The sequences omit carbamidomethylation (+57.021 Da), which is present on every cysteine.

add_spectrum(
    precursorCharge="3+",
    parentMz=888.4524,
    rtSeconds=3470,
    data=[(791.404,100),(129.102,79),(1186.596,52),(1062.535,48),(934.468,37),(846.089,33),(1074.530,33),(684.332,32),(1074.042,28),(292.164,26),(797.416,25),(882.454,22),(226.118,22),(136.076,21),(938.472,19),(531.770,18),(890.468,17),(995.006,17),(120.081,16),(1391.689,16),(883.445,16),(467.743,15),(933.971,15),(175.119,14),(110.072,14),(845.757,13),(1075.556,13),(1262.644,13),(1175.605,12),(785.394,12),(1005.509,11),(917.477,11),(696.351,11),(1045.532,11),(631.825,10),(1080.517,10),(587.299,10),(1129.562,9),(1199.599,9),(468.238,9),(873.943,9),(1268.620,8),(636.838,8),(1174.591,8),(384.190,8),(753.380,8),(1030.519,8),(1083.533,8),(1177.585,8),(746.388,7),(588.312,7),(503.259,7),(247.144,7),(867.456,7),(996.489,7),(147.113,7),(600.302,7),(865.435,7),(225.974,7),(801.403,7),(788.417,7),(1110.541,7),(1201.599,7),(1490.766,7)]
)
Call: KYPQSALEQQVESIGAHLSAYTSR, 0.99
Modified residues: none
Calculated mass: 2662.3351 Da
Precursor mass error: +0.1 ppm
Matched intensity: 71%
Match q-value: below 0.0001
Precursor neutral mass: 2662.335 Da
Order taken from the database: P3-Q4, S19-T22
Assignments: 175.119 y1 +R; 684.332 y6; 797.416 y7 +L; 934.468 y8 +H; 467.743 y8++; 1005.509 y9 +A; 503.259 y9++; 1062.535 y10 +G; 531.770 y10++; 1175.605 y11 +I; 588.312 y11++; 1262.644 y12 +S; 631.825 y12++; 1391.689 y13 +E; 696.351 y13++; 1490.766 y14 +V; 873.943 y16++ +QQ; 938.472 y17++ +E; 995.006 y18++ +L; 1030.519 y19++ +A; 1074.042 y20++ +S; 1186.596 y22++ +PQ; 791.404 y22+++; 845.757 y23+++ +Y; 292.164 b2 +KY; 917.477 b8; 1045.532 b9 +Q; 587.299 b10++ +Q; 636.838 b11++ +V; 801.403 b14++ +ESI; 865.435 b16++ +GA; 933.971 b17++ +H; 1201.599 b22++; 1129.562 y21-NH3++; 1177.585 y22-H2O++; 882.454 precursor-H2O+++; 226.118 PQ internal; 384.190 PQSA internal; 110.072 immonium H; 136.076 immonium Y; 846.089 y23+++ 13C

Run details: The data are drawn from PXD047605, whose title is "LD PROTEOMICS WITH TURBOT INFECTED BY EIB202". Organism(s): Scophthalmus maximus. Digested with trypsin. Spectra from Q Exactive HF, fragmentation method HCD.